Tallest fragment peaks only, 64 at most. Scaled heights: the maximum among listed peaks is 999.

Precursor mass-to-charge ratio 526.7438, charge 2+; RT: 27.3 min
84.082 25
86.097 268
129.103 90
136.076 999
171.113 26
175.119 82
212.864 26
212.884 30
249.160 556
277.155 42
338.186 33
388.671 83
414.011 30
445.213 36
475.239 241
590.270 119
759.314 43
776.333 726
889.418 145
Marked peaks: 175.119 -> y1 | 338.186 -> y2 | 475.239 -> y3 | 590.270 -> y4 | 776.333 -> y6 | 388.671 -> y6++ | 889.418 -> y7 | 445.213 -> y7++ | 277.155 -> b2 | 759.314 -> y6-NH3 | 249.160 -> a2 | 171.113 -> int. LG | 86.097 -> imm. L/I | 136.076 -> imm. Y
Best match: YLGEDHYR - 0.99
Formula: C47H65N13O15 | Theoretical neutral mass: 1051.4723 Da | Precursor error: +0.7 ppm | Intensity explained: 94% | Bonds covered: 6 of 7 | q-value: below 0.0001 | Protein match: F0F1 ATP synthase subunit beta (atpD, A0ACD4B2A3) | Residues: 368-375 | Order not fixed by the main ion series: G3-E4

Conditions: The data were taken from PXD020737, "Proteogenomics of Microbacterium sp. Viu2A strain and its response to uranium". The sample was obtained from Microbacterium sp. Experimental condition: strain: Viu2A. Peptides were generated by digestion with trypsin. Spectra were acquired on Q Exactive HF.